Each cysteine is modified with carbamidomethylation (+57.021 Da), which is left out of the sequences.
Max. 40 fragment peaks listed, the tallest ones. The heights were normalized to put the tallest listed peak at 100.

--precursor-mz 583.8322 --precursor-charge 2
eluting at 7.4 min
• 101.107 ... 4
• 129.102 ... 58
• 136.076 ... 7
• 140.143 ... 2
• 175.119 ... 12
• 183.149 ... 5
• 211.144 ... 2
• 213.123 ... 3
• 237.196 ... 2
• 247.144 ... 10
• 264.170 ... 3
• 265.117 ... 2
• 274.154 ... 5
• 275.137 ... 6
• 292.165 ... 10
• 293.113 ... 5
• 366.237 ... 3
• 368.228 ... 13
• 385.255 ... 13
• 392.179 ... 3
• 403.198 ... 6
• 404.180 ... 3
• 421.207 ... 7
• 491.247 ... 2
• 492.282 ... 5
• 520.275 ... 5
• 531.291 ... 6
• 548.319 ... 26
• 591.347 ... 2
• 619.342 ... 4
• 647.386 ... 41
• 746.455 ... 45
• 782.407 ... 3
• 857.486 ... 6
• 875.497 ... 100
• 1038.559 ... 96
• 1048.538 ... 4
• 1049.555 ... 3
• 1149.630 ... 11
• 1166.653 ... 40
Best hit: KYEVVYPIR
ID confidence: 99%
Modifications: none; Chemical formula: C56H87N13O14; Monoisotopic mass: 1165.6495 Da; Precursor mass error: +0.3 ppm; Share of listed intensity explained: 84%; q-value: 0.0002; Stretches of unproven order: P7-I8
Ions assigned:
• 101.107 ... 4 (a1+)
• 129.102 ... 58 (?)
• 136.076 ... 7 (Y immonium)
• 140.143 ... 2 (?)
• 175.119 ... 12 (y1+)
• 183.149 ... 5 (int(PI-CO))
• 211.144 ... 2 (int(PI))
• 213.123 ... 3 (?)
• 237.196 ... 2 (?)
• 247.144 ... 10 (?)
• 264.170 ... 3 (a2+)
• 265.117 ... 2 (int(YE-CO))
• 274.154 ... 5 (b2-H2O+)
• 275.137 ... 6 (b2-NH3+)
• 292.165 ... 10 (b2+)
• 293.113 ... 5 (int(YE))
• 366.237 ... 3 (?)
• 368.228 ... 13 (y3-NH3+)
• 385.255 ... 13 (y3+)
• 392.179 ... 3 (int(YEV))
• 403.198 ... 6 (b3-H2O+)
• 404.180 ... 3 (b3-NH3+)
• 421.207 ... 7 (b3+)
• 491.247 ... 2 (int(YEVV))
• 492.282 ... 5 (a4+)
• 520.275 ... 5 (b4+)
• 531.291 ... 6 (y4-NH3+)
• 548.319 ... 26 (y4+)
• 591.347 ... 2 (a5+)
• 619.342 ... 4 (b5+)
• 647.386 ... 41 (y5+)
• 746.455 ... 45 (y6+)
• 782.407 ... 3 (b6+)
• 857.486 ... 6 (y7-H2O+)
• 875.497 ... 100 (y7+)
• 1038.559 ... 96 (y8+)
• 1048.538 ... 4 (?)
• 1049.555 ... 3 (?)
• 1149.630 ... 11 (?)
• 1166.653 ... 40 (precursor+)

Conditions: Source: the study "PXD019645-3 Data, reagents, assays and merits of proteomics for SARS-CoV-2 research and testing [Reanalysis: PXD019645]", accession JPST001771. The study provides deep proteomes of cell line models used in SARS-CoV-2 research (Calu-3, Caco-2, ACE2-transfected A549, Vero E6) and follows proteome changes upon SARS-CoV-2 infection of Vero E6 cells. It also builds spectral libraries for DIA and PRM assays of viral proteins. Sample details: material: cells. Proteins were subjected to digestion with trypsin. MS used: Orbitrap Fusion Lumos.